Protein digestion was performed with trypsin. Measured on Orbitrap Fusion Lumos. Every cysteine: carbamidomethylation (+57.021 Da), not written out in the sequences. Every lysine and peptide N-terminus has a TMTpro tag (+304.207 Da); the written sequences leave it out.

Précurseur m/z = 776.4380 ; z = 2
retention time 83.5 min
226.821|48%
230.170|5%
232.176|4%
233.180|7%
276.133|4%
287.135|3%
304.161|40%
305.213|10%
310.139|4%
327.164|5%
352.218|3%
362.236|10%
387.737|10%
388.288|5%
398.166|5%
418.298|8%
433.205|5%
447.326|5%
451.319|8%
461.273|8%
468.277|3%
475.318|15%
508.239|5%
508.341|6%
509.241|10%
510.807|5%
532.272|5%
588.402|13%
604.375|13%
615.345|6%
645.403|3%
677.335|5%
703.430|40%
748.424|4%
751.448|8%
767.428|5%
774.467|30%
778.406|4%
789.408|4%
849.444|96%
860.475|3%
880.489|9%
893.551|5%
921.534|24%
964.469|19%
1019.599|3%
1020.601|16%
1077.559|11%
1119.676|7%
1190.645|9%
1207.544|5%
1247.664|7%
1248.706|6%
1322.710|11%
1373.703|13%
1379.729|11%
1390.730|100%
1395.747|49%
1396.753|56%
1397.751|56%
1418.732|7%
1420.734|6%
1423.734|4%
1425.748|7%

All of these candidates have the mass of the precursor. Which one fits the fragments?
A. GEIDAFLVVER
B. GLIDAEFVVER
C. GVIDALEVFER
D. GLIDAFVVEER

Pick D, GLIDAFVVEER. In terms of matched b and y ions, the counts are 4 for A, 12 for B, 4 for C and 17 for D.

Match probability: 99%
Identified fragments:
849.44  y7
304.16  y2
703.43  b4
774.47  b5
921.53  b6
964.47  y8
1020.60  b7
475.32  b2
588.40  b3
1077.56  y9
305.21  cleaved tag
362.24  b1
1190.65  y10
1119.68  b8
1248.71  b9
767.43  precursor-H2O++
433.21  y3
447.33  a2
532.27  y4
778.41  y6
287.14  y2-NH3
Probable co-eluting peptide: YFSSTDSDITLGDDYVLNFHGK/4 at m/z 776.39, with y1 451.32, y2 508.34, b2 615.35, y3 645.40, b4 789.41, y6 1019.60, b8 1207.54, y9 1396.75